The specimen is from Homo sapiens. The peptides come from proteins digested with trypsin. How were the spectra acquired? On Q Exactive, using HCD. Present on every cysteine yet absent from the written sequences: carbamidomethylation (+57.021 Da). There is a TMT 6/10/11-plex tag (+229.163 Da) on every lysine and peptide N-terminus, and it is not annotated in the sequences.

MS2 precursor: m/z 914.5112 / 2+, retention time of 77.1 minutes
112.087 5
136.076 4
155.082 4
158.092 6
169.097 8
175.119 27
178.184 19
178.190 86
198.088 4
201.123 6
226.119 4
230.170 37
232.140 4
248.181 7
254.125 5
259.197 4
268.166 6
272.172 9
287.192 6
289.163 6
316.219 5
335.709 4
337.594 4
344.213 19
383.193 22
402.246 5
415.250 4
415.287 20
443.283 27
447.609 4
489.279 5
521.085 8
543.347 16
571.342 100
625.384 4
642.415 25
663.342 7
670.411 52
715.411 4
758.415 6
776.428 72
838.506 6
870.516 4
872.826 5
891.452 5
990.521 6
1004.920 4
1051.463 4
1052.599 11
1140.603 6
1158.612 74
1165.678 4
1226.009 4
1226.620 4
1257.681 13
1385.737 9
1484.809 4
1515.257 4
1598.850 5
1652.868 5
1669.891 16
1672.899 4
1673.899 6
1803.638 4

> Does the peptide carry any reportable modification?
No reportable modification.

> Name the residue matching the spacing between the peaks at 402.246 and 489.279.
The separation is 87.033, consistent with serine (S) at residue mass 87.032.

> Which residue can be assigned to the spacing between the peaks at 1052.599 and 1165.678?
The difference is 113.079, which corresponds to leucine or isoleucine (L/I), residue mass 113.084.

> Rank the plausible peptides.
GGVQVPAVDISSSLGGR - confident

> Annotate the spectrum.
y1 = 175.12; y2 = 232.14; y3 = 289.16; y4 = 402.25; y5 = 489.28; y7 = 663.34; y8 = 776.43; y9 = 891.45; y10 = 990.52; y12 = 1158.61; y13 = 1257.68; y14 = 1385.74; y15 = 1484.81; b1 = 287.19; b2 = 344.21; b3 = 443.28; b4 = 571.34; b5 = 670.41; b7 = 838.51; b9 = 1052.60; b10 = 1165.68; y1-NH3 = 158.09; y8-H2O = 758.42; y12-H2O = 1140.60; a1 = 259.20; a2 = 316.22; a3 = 415.29; a4 = 543.35; a5 = 642.42; int PA = 169.10; int IS = 201.12; int VPA = 268.17; int PAVD = 383.19; imm R-NH3 = 112.09; tag ion = 230.17

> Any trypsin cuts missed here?
No site was missed.